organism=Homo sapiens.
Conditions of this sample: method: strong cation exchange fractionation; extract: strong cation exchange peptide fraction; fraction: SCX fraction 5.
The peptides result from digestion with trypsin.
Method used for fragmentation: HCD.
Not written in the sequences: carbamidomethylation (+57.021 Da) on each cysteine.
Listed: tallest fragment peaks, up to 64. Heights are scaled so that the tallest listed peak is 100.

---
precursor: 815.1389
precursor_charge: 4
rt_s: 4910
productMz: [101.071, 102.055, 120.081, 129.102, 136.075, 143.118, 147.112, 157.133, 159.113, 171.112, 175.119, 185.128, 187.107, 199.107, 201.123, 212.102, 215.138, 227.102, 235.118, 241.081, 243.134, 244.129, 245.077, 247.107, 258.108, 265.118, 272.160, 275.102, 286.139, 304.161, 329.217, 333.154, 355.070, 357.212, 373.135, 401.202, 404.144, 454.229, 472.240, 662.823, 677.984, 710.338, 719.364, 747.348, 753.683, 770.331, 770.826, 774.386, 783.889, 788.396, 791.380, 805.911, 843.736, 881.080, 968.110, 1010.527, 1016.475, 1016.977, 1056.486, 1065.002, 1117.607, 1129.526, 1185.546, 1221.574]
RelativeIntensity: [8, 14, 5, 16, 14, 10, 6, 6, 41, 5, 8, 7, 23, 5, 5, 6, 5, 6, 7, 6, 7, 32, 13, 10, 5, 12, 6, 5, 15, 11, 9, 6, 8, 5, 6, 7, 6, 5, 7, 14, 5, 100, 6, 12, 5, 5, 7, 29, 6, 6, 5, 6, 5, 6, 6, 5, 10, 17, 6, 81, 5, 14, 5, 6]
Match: SVGLDEQSALEPPACEHLPRPPTETPCNR
Match probability: 0.90
Molecular formula: C136H217N41O48S2 | Bond coverage: 11 of 28 | Protein match: A disintegrin and metalloproteinase with thrombospondin motifs 7 (ADAMTS7, Q9UKP4) | Residues the ladder does not order: S1-V2, E6-Q7, A9-E11, P13-H17, P19-N28
Annotated peaks: y18^3+ at 710.338, y18^2+ at 1065.002, a2 at 159.113, b3 at 244.129, b2 at 187.107, y17^2+ M+1 at 1016.977, internal-GLD at 286.139, immonium E at 102.055, y11^2+ at 662.823, b11 at 1129.526, internal-DE at 245.077, y17^2+ at 1016.475, internal-GL-CO at 143.118, a4 at 329.217, immonium Q at 101.071, y1 at 175.119, internal-AL at 185.128, internal-LE at 243.134, internal-SALE at 401.202, b5 at 472.240, internal-EP at 227.102, internal-AL-CO at 157.133, internal-DEQ at 373.135, y12^2+ at 719.364, y18-NH3^2+ at 1056.486, y21^2+ at 1221.574, internal-SAL at 272.160, b4 at 357.212, y22^3+ at 843.736, internal-PT at 199.107, b5-H2O at 454.229, y17^3+ at 677.984, internal-LE-CO at 215.138, internal-EQ at 258.108, internal-GL at 171.112